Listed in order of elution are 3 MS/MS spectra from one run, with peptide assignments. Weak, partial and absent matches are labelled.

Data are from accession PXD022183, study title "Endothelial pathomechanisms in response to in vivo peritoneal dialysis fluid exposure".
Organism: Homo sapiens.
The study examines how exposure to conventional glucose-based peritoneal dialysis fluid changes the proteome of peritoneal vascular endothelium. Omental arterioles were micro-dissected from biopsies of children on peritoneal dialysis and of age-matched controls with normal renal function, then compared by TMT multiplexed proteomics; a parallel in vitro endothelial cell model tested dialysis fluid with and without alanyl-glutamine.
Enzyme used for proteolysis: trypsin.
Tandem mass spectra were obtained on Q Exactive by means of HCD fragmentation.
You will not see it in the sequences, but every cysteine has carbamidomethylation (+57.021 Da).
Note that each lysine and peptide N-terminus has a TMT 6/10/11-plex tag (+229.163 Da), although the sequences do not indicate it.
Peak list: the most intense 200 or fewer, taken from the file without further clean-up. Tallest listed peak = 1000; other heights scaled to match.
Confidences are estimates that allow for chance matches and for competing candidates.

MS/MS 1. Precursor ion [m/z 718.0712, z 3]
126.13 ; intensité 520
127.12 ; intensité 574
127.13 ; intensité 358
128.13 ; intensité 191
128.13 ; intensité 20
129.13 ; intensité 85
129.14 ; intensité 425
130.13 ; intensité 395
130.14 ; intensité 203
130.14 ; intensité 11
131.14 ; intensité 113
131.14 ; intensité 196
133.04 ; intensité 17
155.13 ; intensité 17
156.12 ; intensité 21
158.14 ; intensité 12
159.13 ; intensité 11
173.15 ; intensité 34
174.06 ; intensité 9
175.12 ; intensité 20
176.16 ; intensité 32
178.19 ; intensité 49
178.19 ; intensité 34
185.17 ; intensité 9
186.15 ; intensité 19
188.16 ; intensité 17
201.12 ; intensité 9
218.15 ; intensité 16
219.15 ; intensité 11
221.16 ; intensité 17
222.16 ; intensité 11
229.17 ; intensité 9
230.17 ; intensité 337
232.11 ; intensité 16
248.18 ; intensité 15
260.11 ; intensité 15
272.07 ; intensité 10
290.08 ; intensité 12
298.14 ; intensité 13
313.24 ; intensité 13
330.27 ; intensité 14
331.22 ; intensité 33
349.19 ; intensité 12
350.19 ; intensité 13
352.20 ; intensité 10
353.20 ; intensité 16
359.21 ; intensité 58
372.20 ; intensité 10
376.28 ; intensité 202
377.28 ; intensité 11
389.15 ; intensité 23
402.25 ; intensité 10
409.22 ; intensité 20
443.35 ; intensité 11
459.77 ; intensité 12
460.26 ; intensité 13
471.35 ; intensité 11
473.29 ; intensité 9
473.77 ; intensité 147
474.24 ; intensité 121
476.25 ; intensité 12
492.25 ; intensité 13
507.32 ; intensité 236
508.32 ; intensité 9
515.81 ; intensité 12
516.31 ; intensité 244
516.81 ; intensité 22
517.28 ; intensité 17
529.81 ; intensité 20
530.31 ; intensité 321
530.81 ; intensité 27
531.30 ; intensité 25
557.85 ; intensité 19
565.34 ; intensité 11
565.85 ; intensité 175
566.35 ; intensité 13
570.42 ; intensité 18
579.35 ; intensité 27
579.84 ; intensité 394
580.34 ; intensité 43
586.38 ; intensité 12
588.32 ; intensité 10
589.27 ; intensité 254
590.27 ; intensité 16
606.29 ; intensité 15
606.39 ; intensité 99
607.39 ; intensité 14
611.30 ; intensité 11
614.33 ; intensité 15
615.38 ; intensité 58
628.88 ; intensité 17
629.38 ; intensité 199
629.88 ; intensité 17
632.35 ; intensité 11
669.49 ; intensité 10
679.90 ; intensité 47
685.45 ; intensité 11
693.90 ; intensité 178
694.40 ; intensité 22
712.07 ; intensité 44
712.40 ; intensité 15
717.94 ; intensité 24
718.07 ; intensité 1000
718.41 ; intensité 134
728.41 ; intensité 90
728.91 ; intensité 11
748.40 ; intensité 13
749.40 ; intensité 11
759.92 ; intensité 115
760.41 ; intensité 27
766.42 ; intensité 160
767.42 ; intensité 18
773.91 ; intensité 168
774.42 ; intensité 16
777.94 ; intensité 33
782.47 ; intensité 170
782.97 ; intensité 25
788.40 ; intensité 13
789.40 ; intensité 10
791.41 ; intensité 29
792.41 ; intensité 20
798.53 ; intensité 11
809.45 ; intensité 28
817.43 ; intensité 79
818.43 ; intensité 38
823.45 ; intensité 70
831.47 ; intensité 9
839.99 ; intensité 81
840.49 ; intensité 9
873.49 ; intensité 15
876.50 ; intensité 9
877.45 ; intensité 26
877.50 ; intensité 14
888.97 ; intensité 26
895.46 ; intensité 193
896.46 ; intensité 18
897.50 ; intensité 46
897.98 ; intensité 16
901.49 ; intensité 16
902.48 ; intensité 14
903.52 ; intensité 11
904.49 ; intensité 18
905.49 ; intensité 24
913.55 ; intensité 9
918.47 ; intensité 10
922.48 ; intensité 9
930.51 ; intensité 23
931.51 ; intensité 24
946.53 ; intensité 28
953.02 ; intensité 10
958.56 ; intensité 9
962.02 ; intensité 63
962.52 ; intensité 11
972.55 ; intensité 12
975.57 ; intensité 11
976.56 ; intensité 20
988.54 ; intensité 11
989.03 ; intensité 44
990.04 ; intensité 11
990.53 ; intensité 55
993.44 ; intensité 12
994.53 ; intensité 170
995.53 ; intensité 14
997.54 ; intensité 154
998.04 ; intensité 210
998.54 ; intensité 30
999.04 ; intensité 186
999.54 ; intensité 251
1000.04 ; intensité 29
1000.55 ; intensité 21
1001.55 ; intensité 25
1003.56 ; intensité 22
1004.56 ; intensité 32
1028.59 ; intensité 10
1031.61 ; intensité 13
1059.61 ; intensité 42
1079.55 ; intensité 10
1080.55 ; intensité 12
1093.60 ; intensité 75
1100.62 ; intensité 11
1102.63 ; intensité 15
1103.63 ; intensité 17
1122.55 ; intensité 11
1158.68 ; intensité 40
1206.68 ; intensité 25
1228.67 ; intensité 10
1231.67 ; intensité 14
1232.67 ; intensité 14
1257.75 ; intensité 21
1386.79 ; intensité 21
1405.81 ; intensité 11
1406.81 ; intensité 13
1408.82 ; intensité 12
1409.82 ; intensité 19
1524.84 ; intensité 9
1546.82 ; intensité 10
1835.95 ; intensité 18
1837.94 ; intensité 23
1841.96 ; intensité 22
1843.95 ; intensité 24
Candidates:
1. EDDKLVVECVMK [near certain]
Mods: only the fixed ones
Elemental formula: C85[13C]12H165N18[15N]3O28S2
Precursor error: +1.4 ppm
Explained intensity: 71%
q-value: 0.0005
Protein's organism: Homo sapiens
Fragment assignments:
  376.28 y1
  507.32 y2
  606.39 y3
  766.42 y4
  895.46 y5
  994.53 y6
  1093.60 y7
  1206.68 y8
  782.47 y9(2+)
  839.99 y10(2+)
  897.50 y11(2+)
  359.21 b1
  474.24 b2
  589.27 b3
  946.53 b4
  473.77 b4(2+)
  1059.61 b5
  530.31 b5(2+)
  1158.68 b6
  579.84 b6(2+)
  1257.75 b7
  629.38 b7(2+)
  1386.79 b8
  693.90 b8(2+)
  1546.82 b9
  773.91 b9(2+)
  823.45 b10(2+)
  888.97 b11(2+)
  877.45 y5-H2O
  831.47 y10-NH3(2+)
  331.22 a1
  1031.61 a5
  712.07 precursor-H2O(3+)
  718.07 precursor(3+)
  232.11 CV-CO internal
  260.11 CV internal
  272.07 EC-H2O internal
  290.08 EC internal
  389.15 VEC internal
  443.35 KL-CO internal
  471.35 KL internal
  473.29 DK internal
  570.42 KLV internal
  586.38 DKL internal
  588.32 DDK internal
  669.49 KLVV internal
  685.45 DKLV internal
  133.04 Imm-C(cam)
  230.17 cleaved tag
  126.13 tag reporter
  127.12 tag reporter
  127.13 tag reporter
  128.13 tag reporter
  128.13 tag reporter
  129.13 tag reporter
  129.14 tag reporter
  130.13 tag reporter
  130.14 tag reporter
  130.14 tag reporter
  131.14 tag reporter
  131.14 tag reporter
  377.28 y1+i
  508.32 y2+i
  530.81 b5(2+)+i
  580.34 b6(2+)+i
  590.27 b3+i
  607.39 y3+i
  629.88 b7(2+)+i
  694.40 b8(2+)+i
  712.40 precursor-H2O(3+)+i
  718.41 precursor(3+)+i
  767.42 y4+i
  774.42 b9(2+)+i
  782.97 y9(2+)+i
  840.49 y10(2+)+i
  896.46 y5+i
  995.53 y6+i

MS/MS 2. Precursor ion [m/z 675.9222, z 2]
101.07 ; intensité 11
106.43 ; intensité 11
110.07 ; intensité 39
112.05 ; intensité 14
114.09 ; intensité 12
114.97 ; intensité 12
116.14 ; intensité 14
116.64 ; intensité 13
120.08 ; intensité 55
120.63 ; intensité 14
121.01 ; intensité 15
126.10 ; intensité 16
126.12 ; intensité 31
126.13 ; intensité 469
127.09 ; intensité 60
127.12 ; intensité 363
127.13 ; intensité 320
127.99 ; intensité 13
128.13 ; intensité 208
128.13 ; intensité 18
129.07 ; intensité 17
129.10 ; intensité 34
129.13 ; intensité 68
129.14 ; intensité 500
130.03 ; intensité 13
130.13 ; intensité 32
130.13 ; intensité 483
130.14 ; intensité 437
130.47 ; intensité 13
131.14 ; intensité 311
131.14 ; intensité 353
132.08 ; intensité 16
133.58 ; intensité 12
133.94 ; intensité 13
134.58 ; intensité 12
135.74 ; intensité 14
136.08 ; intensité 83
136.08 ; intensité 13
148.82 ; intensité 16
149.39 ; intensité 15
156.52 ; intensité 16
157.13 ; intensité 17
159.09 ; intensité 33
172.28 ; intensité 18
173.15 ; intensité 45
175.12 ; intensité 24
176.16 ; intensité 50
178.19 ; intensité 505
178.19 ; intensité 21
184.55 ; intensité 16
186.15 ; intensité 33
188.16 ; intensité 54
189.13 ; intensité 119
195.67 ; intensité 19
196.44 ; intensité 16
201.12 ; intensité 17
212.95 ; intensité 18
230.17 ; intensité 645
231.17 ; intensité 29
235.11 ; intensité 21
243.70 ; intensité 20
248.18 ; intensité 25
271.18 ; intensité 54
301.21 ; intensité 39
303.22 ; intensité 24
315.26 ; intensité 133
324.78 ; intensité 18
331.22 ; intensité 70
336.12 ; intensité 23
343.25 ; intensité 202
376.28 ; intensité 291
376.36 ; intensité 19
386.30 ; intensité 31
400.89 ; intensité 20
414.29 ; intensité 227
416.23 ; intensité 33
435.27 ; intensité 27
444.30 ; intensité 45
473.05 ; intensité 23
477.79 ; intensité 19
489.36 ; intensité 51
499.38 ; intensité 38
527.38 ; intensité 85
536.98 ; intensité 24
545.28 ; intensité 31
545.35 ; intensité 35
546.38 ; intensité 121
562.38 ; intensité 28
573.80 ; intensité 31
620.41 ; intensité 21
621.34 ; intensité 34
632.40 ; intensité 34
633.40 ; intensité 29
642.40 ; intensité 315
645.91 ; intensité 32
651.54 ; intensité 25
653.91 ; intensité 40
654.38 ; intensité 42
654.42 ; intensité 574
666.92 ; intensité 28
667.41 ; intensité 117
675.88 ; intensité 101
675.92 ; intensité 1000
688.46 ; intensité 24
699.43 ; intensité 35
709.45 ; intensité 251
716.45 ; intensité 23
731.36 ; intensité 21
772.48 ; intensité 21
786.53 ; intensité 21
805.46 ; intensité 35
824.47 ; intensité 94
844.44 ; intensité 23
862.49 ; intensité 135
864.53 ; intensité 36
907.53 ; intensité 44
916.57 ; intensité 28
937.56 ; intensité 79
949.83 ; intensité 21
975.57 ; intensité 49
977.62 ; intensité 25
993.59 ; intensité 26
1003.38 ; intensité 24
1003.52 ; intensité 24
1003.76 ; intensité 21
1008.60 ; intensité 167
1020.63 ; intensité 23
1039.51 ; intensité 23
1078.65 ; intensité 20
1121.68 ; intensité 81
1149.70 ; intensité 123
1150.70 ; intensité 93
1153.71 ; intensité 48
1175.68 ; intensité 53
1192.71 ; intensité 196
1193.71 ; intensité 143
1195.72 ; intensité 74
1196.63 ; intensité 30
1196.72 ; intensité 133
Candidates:
1. LAIDYGIK [likely]
2. LALDYGIK [long shot]
Fragment assignments for the first candidate:
  376.28 y1
  489.36 y2
  546.38 y3
  709.45 y4
  824.47 y5
  937.56 y6
  1008.60 y7
  343.25 b1
  414.29 b2
  527.38 b3
  642.40 b4
  805.46 b5
  862.49 b6
  975.57 b7
  315.26 a1
  386.30 a2
  499.38 a3
  666.92 precursor-H2O(2+)
  667.41 precursor-NH3(2+)
  675.92 precursor(2+)
  336.12 DYG internal
  136.08 Imm-Y
  230.17 cleaved tag
  126.12 tag reporter
  126.13 tag reporter
  127.12 tag reporter
  127.13 tag reporter
  128.13 tag reporter
  128.13 tag reporter
  129.13 tag reporter
  129.14 tag reporter
  130.13 tag reporter
  130.13 tag reporter
  130.14 tag reporter
  131.14 tag reporter
  131.14 tag reporter
  231.17 cleaved tag+i

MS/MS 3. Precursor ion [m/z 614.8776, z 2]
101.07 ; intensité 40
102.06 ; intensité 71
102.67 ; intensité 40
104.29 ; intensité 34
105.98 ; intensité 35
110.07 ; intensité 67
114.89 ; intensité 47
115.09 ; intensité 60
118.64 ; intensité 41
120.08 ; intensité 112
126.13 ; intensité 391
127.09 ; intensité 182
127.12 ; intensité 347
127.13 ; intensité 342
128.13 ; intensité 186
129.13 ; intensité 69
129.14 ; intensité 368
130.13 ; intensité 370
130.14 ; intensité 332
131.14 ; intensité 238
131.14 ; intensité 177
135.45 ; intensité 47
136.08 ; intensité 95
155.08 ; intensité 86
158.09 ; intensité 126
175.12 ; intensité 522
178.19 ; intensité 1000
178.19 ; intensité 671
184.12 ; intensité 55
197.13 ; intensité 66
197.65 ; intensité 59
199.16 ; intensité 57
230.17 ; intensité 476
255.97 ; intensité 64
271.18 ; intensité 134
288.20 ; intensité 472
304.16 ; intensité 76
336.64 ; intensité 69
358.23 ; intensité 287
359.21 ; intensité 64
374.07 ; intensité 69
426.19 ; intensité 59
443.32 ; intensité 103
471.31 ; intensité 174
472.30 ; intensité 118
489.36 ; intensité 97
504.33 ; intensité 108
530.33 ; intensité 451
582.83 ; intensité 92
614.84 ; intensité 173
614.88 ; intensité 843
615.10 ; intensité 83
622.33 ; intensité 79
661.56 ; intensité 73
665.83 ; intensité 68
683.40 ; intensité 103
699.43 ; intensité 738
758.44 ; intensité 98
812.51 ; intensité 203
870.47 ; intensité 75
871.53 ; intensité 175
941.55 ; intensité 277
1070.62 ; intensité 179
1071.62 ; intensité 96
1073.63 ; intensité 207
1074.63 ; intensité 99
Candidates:
1. QLLDLELR [near certain]
Mods: only the fixed ones
Elemental formula: C52[13C]4H98N13[15N]O16
Precursor error: +1.4 ppm
Explained intensity: 63%
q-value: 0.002
Protein's organism: Homo sapiens
Fragment assignments:
  175.12 y1
  288.20 y2
  530.33 y4
  758.44 y6
  871.53 y7
  358.23 b1
  471.31 b2
  699.43 b4
  812.51 b5
  941.55 b6
  158.09 y1-NH3
  271.18 y2-NH3
  443.32 a2
  614.88 precursor(2+)
  101.07 Imm-Q
  102.06 Imm-E
  230.17 cleaved tag
  126.13 tag reporter
  127.12 tag reporter
  127.13 tag reporter
  128.13 tag reporter
  129.13 tag reporter
  129.14 tag reporter
  130.13 tag reporter
  130.14 tag reporter
  131.14 tag reporter
  131.14 tag reporter